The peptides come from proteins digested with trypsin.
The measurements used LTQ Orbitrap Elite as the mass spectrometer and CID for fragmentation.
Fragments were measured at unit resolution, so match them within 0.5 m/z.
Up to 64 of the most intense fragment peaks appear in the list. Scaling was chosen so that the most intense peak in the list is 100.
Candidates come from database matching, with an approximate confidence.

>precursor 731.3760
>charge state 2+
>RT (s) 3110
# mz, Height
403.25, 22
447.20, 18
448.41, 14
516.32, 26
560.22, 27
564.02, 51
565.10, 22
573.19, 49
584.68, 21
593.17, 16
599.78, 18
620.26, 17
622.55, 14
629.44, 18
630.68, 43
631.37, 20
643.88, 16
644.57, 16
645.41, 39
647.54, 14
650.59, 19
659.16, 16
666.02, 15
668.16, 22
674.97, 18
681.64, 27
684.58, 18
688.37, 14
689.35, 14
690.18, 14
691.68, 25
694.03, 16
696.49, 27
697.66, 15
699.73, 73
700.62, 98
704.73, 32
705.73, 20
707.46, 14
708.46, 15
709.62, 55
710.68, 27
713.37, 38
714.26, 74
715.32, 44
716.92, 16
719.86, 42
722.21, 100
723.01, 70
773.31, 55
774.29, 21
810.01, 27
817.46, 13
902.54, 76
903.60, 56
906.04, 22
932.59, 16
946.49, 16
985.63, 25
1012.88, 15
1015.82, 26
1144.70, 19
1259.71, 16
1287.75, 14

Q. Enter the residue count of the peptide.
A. 12 amino acid residues.

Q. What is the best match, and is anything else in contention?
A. TTDEIEKEIIDR, near certain

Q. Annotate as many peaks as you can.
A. y3 (403.25), b4 (447.20), y4 (516.32), b5 (560.22), y9 2+ (573.19), y10 2+ (630.68), y5 (645.41), parent-H2O 2+ (722.21), y6 (773.31), y6 M+1 (774.29), b7 (817.46), y7 (902.54), y7 M+1 (903.60), b8 (946.49), y9 (1144.70), y10 (1259.71), b11 (1287.75)

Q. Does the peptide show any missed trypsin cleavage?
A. 1, after K7.

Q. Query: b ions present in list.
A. b4, b5, b7, b8 and b11.

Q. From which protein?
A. Putative multidrug efflux pump (BN1095_440130, A0A069AHK0), residues 621 to 632 (shared; other genes: 1).

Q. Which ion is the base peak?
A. The peak at m/z 722.21 comes from parent-H2O 2+, that is, the whole peptide after loss of water.